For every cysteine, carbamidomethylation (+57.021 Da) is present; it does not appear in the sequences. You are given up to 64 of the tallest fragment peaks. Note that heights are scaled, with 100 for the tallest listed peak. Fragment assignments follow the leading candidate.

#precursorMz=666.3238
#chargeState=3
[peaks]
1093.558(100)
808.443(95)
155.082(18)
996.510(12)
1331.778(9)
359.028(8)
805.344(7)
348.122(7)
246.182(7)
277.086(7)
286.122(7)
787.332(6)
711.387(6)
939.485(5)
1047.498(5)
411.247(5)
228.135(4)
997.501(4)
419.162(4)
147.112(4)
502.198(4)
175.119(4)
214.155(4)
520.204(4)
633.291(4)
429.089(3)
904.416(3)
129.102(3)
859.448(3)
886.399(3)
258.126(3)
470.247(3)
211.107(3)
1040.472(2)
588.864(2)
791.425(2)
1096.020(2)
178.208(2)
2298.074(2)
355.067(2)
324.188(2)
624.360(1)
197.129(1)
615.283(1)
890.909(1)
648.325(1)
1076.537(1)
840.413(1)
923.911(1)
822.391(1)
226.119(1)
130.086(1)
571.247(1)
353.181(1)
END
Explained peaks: 155.08: internal-PG, 175.12: y1, 197.13: internal-VP, 277.09: b2, 286.12: internal-PGM, 348.12: b3, 411.25: y3, 419.16: b4, 470.25: y8^2+, 502.20: b5-H2O, 520.20: b5, 615.28: b6-H2O, 624.36: y5, 633.29: b6, 711.39: y6, 787.33: b8-H2O, 791.43: y7-NH3, 805.34: b8, 808.44: y7, 840.41: b9-CH4SO, 886.40: b9-H2O, 904.42: b9, 939.49: y8, 996.51: y9, 1040.47: b11-H2O, 1076.54: y10-NH3, 1093.56: y10
Peptide call: M[Oxidation]EAATLDGVPGMPSNVHVR (confidence 99%)
Mods: oxidation on M1 | Formula: C83H137N25O28S2 | Mass error: -0.5 ppm | Explained intensity: 80% | Bond coverage: 14 of 18 | Source protein: protein-tyrosine-phosphatase (LOC113497970, A0A7E5VZB1) | Taxon: Trichoplusia ni | Order taken from the database: M1-E2, D7-G8, N15-V16, H17-V18

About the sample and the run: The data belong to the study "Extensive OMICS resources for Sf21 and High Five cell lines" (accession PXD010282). Species listed for the study: Spodoptera frugiperda and Trichoplusia ni. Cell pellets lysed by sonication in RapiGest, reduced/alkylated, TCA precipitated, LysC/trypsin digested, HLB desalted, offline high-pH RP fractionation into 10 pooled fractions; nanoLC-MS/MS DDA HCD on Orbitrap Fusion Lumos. Conditions of this sample: strain: High Five; material: cells; extract: tryptic peptides, high pH reversed-phase prefractionated; method: MaxQuant Andromeda peak list, HCD FTMS. Peptides were generated by digestion with trypsin. The peak lists were processed by MaxQuant, which moves fragments of known charge to their 1+ m/z.